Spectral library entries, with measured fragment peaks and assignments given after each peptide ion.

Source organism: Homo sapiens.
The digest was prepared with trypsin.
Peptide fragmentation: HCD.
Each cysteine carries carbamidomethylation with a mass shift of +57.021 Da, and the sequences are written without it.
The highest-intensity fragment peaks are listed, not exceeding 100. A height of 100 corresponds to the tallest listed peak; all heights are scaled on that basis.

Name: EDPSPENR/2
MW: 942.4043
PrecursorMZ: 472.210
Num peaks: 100
70.066 88 P immonium
72.082 18
74.061 30
84.045 20 E-18 immonium
84.082 45
86.097 30
88.040 4 D immonium
98.061 4
101.072 47
102.056 8 a1
110.072 17
112.087 5 R-17 immonium
115.087 4
116.071 9
126.056 3
129.067 14
129.103 100
130.087 17
141.103 3
143.082 9
143.118 3
146.093 4
147.113 39
155.082 4
157.098 39
161.092 32
167.082 5
171.077 17
175.120 13 y1
181.061 9
185.093 41
186.125 3
189.087 26
195.114 5
199.072 17
211.145 4
212.104 3
213.088 8
217.083 11 a2
226.120 3
227.067 14 b2-18
227.104 4
240.135 3
242.187 5
244.167 5
245.078 8 b2
248.162 7
255.145 4
257.140 3
258.133 28 y4(2+)
260.198 6
272.125 7
272.173 3
284.161 15
285.135 5
289.162 16 y2
301.650 3 y5(2+)
303.176 7
312.180 4
315.203 4
324.121 4 b3-18
326.174 5
342.169 3
343.209 10
347.181 3
350.176 37 y6(2+)
357.250 43
359.158 4
369.196 6
373.212 8
399.211 4
403.708 4
407.190 7
411.152 3 b4-18
415.706 20
418.208 6 y3
421.209 4
440.218 5
454.271 6
455.246 5
458.236 6
470.263 26
491.246 4
498.230 5 y4-17
515.259 79 y4
567.316 41
573.263 8
602.290 27 y5
612.275 6
644.336 6
654.347 12
660.305 4
687.368 14
698.384 8
699.345 23 y6
702.305 27
719.376 3
755.395 8
769.457 4
797.453 3
Certainty: 99%

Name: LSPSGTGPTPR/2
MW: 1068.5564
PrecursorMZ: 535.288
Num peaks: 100
74.061 5 T immonium
82.066 6
83.061 5
84.045 18
84.082 93
86.097 74 L/I immonium
87.056 7
87.080 5
88.040 9
93.046 4
101.072 13
101.108 4
102.056 13
107.050 5
110.072 94
112.088 11 R-17 immonium
115.088 6
116.072 4
120.082 10
127.087 5
128.071 25
129.066 4
129.103 58
130.087 36
133.043 7
136.063 9
136.076 37
138.067 4
141.103 5
147.113 46
152.057 4
155.118 5
157.098 25
159.077 7
159.114 5
167.082 4
173.129 24 a2
175.120 20 y1
185.093 29
187.072 5
197.130 3
198.990 6
201.124 16 b2
212.141 6
215.140 4
224.104 4 internal PSG-18
239.116 7
242.114 5 internal PSG
246.157 4
246.183 6
251.104 26
253.094 4
255.146 5 y2-17
258.147 4
267.110 8
272.173 11 y2
282.071 6
293.034 37
294.149 4
295.034 4
299.062 7
307.143 5
309.030 3
321.029 19
325.153 4
343.164 4 internal PSGT
377.204 5
377.699 4 y8-18(2+)
378.088 6
378.588 6
379.087 7
419.084 4
423.586 5
426.223 20 y9-18(2+)
430.095 5
431.092 4
435.229 100 y9(2+)
448.102 3
449.089 6
466.117 8
469.744 3 y10-18(2+)
470.277 13 y4
478.747 8 y10(2+)
492.227 5
497.761 3
520.742 5
527.296 22 y5
538.748 5
552.683 7
563.267 6
628.343 8 y6
678.292 4
685.364 34 y7
754.392 5 y8-18
772.397 43 y8
782.384 7
792.334 7
812.385 4
851.439 4 y9-18
869.450 25 y9
Certainty: 99%

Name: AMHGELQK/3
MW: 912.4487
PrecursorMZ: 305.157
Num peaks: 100
69.071 3
70.066 34
72.082 36
74.061 4 y1(2+)
84.045 22 E-18 immonium
84.082 46 K-17 immonium
85.066 3
86.097 84 L/I immonium
87.056 3
88.040 10
101.072 10 Q immonium
101.108 4 K immonium
102.056 8 E immonium
104.053 10 M immonium
110.072 30 H immonium
112.088 8
116.071 3
120.081 100
126.056 4
127.087 7
129.066 6
129.103 57 y1-18
130.087 26 y1-17
136.076 8
141.067 3
143.118 8
147.113 43 y1
158.093 4
159.077 4
165.103 3
166.062 9
175.090 3 a2
175.120 23
176.564 3
187.072 3
190.099 7
191.001 5
196.091 4
199.181 7
201.124 12
204.135 4
205.936 4
213.734 3
216.135 5
218.150 3
219.150 20
224.879 4
226.760 7
231.113 4
232.142 3
234.146 18
235.120 5
240.134 7
241.112 6
242.151 4
244.166 13
245.896 5
251.151 5
252.081 6
257.131 4
257.162 5 y2-18
258.145 12 y2-17
260.016 5
261.891 3
262.152 7
263.906 91
264.905 8
268.129 4
269.108 19
275.173 3 y2
281.917 40
282.917 3
286.856 18
286.919 28
287.854 8
288.135 3
296.638 5
300.158 3 internal GEL
303.179 4
317.186 3
322.189 5
323.873 6
324.131 5 internal HGE
345.177 17
347.188 4 y6-18(2+)
356.194 15 y6(2+)
363.183 5
364.221 3
381.181 5
381.229 3
382.230 4
388.258 4 y3
421.716 5 y7(2+)
437.217 3 internal HGEL
455.171 4 internal MHGE
462.256 9
463.207 10
495.313 4
526.210 3 b5
574.320 10 y5
Certainty: 99%

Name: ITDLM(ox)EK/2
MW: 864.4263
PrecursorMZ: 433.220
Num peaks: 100
69.071 5
70.066 23
72.082 7
74.061 4 T immonium
84.045 8 E-18 immonium
84.082 16 K-17 immonium
86.097 100 L/I immonium
87.056 2
87.080 2
88.040 2 D immonium
98.985 2
101.072 5
102.056 5 E immonium
104.054 3 M immonium
110.072 9
112.087 3
113.072 6
115.087 5
116.071 1
120.081 2
126.056 2
128.071 1
129.067 1
129.103 14 y1-18
130.087 5 y1-17
136.076 5
142.123 7
143.082 3
147.113 8 y1
152.057 1
152.108 1
154.050 3
155.082 1
157.097 3
158.093 3
161.075 3
166.062 3
167.094 2
169.098 1
169.134 6
171.078 3
173.129 3
175.120 10
185.093 2
187.145 19 a2
189.088 8
193.098 2
197.129 3 b2-18
199.073 1
201.125 2
215.140 6 b2
217.083 5
220.109 3
226.156 3
229.121 1
236.879 1
237.135 10
240.136 2
243.110 2
244.166 2
258.146 3 y2-18
263.115 3
272.172 3
276.157 4 y2
277.087 2
281.799 2
312.159 1 b3-18
326.184 1
330.169 2 b3
334.187 2
342.799 1
343.798 3
355.201 1
359.194 2 y3-64
361.815 1
369.226 5
370.777 3
378.820 2
388.787 12
391.826 2
402.839 2
404.783 2
406.795 3
414.765 4
416.261 2
423.191 3 y3
450.254 1
456.298 1
472.280 3 y4-64
482.310 2
498.780 2
536.277 5 y4
542.298 1
587.303 6 y5-64
642.359 6
651.302 6 y5
688.353 7 y6-64
724.418 2
752.351 8 y6
771.405 1
Certainty: 99%

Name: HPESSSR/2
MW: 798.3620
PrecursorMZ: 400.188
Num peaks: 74
60.046 2 S immonium
70.066 19 P immonium
72.082 2
73.589 1
74.061 1
83.061 2
84.045 2 E-18 immonium
84.082 13
86.097 1
100.046 1
101.108 1
102.056 1 E immonium
105.067 4
110.072 100 H immonium
112.088 6 R-17 immonium
115.088 2
116.071 1
128.071 1
129.066 1
129.103 10
130.087 5
133.043 1
136.062 1
138.067 4
143.118 1
147.113 11
158.093 6 y1-17
175.120 13 y1
199.109 4 internal PE-28
204.134 3
212.137 1
213.838 2
226.120 3
227.103 4 internal PE
230.150 6
235.120 12 b2
243.540 1
248.159 3
249.051 1
254.148 1
256.139 1
262.149 1 y2
265.555 2
272.160 2
286.875 5
301.912 1
303.041 1
305.852 1
314.133 1
322.649 2
329.218 1
331.660 23 y6(2+)
338.142 2
346.152 5 b3-18
349.179 3
365.146 1
366.137 3
382.174 2
383.159 2
384.861 4
391.184 35 p-18(2+)
392.163 1
402.873 4
417.864 2
418.992 1
436.217 14 y4
437.210 2
547.241 1
551.255 1
565.260 11 y5
566.247 2
644.283 2
662.312 27 y6
663.293 7
Certainty: 99%